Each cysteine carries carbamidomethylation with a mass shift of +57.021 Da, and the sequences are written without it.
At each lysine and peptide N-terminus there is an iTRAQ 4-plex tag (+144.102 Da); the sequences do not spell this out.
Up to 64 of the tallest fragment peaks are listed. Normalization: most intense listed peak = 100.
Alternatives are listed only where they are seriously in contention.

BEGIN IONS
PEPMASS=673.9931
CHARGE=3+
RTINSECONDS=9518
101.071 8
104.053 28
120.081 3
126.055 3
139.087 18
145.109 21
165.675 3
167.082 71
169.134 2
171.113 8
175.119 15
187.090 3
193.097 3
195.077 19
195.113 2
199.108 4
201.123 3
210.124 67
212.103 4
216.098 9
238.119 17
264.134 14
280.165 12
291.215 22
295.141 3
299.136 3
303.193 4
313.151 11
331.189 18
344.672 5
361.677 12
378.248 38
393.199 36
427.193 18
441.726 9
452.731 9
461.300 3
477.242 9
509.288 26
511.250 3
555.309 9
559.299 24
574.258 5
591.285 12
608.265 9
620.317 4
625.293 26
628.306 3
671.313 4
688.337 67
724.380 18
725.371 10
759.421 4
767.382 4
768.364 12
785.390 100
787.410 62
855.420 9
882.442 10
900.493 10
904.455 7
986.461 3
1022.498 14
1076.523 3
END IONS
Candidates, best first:
- WLDDLLAS[+79.9663]PPPNSGSAR, very strong
Modifications: phosphorylation on S8; Chemical formula: C83[13C]3H135N23[15N]O30P; Theoretical neutral mass: 2018.9585 Da; Precursor mass error: -0.5 ppm; Bond coverage: 10 of 16; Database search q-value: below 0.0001; Organism: Mus musculus; Precursor neutral mass: 2018.957 Da
Annotation: 175.119: y1 | 477.242: y5 | 591.285: y6 | 688.337: y7 | 344.672: y7 2+ | 785.390: y8 | 393.199: y8 2+ | 882.442: y9 | 441.726: y9 2+ | 331.189: b1 | 559.299: b3 | 787.410: b5 | 900.493: b6 | 574.258: y6-NH3 | 671.313: y7-NH3 | 767.382: y8-H2O | 768.364: y8-NH3 | 1022.498: y11-H3PO4 | 303.193: a1 | 759.421: a5 | 195.113: internal PP | 212.103: internal PN | 216.098: internal GSA | 299.136: internal PNS | 145.109: whole tag

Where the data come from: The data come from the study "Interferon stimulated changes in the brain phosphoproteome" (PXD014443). Species sampled: Mus musculus. The sample: material: primary astrocytes; extract: singly phosphorylated peptides; fraction: 2. The sample was digested using trypsin. Spectra from Q Exactive.